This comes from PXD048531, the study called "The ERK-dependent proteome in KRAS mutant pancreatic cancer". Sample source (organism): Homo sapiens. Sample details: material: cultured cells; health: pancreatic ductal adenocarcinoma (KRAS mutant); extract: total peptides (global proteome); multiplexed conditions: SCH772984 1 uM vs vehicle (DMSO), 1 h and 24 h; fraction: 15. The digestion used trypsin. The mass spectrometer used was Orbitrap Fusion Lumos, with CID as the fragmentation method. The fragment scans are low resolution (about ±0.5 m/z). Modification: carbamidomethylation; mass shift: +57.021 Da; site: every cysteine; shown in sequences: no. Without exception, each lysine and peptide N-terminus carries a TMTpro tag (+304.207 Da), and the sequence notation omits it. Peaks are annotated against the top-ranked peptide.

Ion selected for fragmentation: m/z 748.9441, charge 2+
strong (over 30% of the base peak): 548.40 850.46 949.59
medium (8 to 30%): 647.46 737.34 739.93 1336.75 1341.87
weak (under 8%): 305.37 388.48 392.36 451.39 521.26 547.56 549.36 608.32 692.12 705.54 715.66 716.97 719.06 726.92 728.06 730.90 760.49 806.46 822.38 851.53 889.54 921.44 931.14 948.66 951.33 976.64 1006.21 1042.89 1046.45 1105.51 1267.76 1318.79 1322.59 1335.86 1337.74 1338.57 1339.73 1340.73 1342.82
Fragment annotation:
* 451.39 = y1 +K
* 548.40 = y2 +P
* 647.46 = y3 +V
* 760.49 = y4 +I
* 976.64 = y6 +SE
* 392.36 = b1 +S
* 521.26 = b2 +E
* 608.32 = b3 +S
* 737.34 = b4 +E
* 850.46 = b5 +I
* 949.59 = b6 +V
* 822.38 = a5
* 739.93 = p-H2O++
* 549.36 = y2 13C
* 851.53 = b5 13C
Peptide: SESEIVPK
How sure: firm, 99%
Modifications: only the fixed ones
Monoisotopic mass: 1495.8743 Da
Share of listed intensity explained: 74%
Bonds covered: 7 of 7
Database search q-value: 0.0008
From protein: HBS1-like protein (HBS1L, Q9Y450)
Residues: 154-161
Organism: Homo sapiens
Observed mass: 1495.874 Da
Order not shown by the fragments: none